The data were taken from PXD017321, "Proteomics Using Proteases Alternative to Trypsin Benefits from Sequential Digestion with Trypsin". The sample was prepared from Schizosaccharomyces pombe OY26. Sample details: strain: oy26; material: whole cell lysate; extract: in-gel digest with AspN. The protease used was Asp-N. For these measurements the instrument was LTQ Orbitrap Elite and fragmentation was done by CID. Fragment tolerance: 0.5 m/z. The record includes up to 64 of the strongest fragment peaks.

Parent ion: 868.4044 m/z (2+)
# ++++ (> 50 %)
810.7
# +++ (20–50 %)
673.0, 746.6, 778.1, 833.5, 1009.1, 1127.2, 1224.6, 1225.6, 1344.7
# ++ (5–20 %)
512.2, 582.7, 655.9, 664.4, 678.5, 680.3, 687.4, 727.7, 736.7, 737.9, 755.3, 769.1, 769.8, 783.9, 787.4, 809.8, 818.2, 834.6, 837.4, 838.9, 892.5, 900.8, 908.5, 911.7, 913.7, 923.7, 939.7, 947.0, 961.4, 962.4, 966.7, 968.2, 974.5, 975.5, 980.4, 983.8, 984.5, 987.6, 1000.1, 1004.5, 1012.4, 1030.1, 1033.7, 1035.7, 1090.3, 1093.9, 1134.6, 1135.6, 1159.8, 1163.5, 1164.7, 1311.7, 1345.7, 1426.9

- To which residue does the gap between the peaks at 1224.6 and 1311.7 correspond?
  The separation is 87.1, consistent with serine (S) at residue mass 87.0.

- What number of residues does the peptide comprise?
  14 amino acid residues.

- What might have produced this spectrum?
  DEFPLC(cam)IHLVSNEY
Confidence: very high

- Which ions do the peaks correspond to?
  [(512.2, "y4"), (673.0, "y11^2"), (746.6, "y12^2"), (778.1, "b13^2"), (810.7, "y13^2"), (974.5, "y8"), (975.5, "y8 isotope"), (984.5, "a8"), (1012.4, "b8"), (1134.6, "y9"), (1135.6, "y9 isotope"), (1224.6, "b10"), (1225.6, "b10 isotope"), (1311.7, "b11"), (1344.7, "y11"), (1345.7, "y11 isotope")]

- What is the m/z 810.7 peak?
  The peak at m/z 810.7 is the ion y13^2, which here means the last 13 residues (EFPLCIHLVSNEY), charge 2+.

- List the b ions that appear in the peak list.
  b8, b10, b11 and b13.

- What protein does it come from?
  Large ribosomal subunit protein uL16A (rpl1001, Q09127), residues 44 to 57; number of other genes with the same peptide: 1.